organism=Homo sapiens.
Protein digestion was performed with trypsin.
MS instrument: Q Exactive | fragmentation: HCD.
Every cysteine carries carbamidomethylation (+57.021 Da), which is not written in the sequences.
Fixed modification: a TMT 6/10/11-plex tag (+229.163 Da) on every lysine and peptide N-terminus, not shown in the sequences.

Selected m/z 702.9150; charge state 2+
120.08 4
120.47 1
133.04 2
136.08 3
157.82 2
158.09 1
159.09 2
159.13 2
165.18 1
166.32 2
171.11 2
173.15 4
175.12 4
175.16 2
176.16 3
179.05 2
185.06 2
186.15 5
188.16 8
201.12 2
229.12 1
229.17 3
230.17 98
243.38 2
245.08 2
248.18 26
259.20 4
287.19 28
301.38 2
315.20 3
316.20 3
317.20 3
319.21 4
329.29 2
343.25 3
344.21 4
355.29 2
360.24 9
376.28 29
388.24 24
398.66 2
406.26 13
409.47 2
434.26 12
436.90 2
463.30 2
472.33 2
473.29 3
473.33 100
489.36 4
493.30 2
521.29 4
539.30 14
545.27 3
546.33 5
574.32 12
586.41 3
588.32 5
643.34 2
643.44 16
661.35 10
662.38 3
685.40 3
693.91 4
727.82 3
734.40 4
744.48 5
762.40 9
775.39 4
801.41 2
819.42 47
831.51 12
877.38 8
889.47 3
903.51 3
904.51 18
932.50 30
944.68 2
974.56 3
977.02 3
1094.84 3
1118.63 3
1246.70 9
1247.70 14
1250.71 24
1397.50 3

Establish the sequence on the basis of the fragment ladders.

The precursor m/z of 702.9150 at charge 2+ translates to a neutral mass of 1403.815 Da.

y-ion ladder, read starting at the C-terminus, from H2O plus a proton (19.018):
y1 376.28: +357.26 = K(+229.16)
y2 473.33: +97.05 = P
y3 586.41: +113.08 = L/I
y4 643.44: +57.03 = G
y5 744.48: +101.04 = T
y6 831.51: +87.03 = S
y8 1118.63: +287.12 = maybe T + W; order not shown
Last y -> MH+ (whole peptide): 286.19 = G with the terminal +229.16

Series: b; read from: N-terminus; start: a proton (1.007):
b1 287.19: +286.18 = G with the terminal +229.16
b2 388.24: +101.05 = T
b3 574.32: +186.08 = W
b4 661.35: +87.03 = S
b5 762.40: +101.05 = T
b6 819.42: +57.02 = G
b7 932.50: +113.08 = L/I
From the last b ion to the whole peptide (MH+ - H2O): 454.31 = maybe K(+229.16) + P; order not shown

GTWSTGLPK is the matched peptide, and its calculated mass is 1403.818 Da. The ladders do not distinguish L from I.

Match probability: 99%
Peak assignments:
| m/z | ion |
|---|---|
| 159.09 | immonium W |
| 171.11 | internal-GL |
| 230.17 | intact tag |
| 259.20 | a1 |
| 287.19 | b1 |
| 360.24 | a2 |
| 376.28 | y1 |
| 388.24 | b2 |
| 473.33 | y2 |
| 546.33 | a3 |
| 574.32 | b3 |
| 586.41 | y3 |
| 643.34 | b4-H2O |
| 643.44 | y4 |
| 661.35 | b4 |
| 693.91 | p-H2O(2+) |
| 734.40 | a5 |
| 744.48 | y5 |
| 762.40 | b5 |
| 801.41 | b6-H2O |
| 819.42 | b6 |
| 831.51 | y6 |
| 904.51 | a7 |
| 932.50 | b7 |
| 1118.63 | y8 |